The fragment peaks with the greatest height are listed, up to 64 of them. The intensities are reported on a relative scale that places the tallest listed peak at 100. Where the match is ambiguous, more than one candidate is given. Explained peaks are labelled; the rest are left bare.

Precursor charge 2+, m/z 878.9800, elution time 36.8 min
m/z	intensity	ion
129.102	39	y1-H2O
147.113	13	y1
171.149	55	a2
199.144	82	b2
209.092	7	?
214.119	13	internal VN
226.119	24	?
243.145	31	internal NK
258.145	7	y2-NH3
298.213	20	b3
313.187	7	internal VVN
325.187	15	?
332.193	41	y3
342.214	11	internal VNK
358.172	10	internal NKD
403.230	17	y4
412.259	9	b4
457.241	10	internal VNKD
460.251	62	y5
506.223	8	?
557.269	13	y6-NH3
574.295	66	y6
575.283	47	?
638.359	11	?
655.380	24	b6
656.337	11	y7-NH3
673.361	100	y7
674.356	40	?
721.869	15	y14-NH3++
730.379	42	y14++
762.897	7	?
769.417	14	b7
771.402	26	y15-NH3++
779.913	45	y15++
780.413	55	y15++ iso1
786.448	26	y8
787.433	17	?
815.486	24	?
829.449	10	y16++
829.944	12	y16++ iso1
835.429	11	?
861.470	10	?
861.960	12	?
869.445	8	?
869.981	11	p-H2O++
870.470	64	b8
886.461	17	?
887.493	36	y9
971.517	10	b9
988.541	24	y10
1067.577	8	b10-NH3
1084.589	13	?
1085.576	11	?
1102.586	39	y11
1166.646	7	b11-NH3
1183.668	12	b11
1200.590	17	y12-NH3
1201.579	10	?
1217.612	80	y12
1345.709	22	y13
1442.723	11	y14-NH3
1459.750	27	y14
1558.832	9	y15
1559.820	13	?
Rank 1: VVVNKDNTTIVNGAGQK
Probability: 99%
Theoretical neutral mass: 1755.9479 Da
Error: -1.4 ppm
Intensity explained: 80%
Bonds covered: 15 of 16
Source protein: Chaperonin GroEL (groL, D8DZI6)
Protein's organism: Segatella baroniae
Precursor neutral mass: 1755.945 Da

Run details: Organism: Segatella baroniae B14. Protease used: trypsin. Measured on Q Exactive HF (HCD).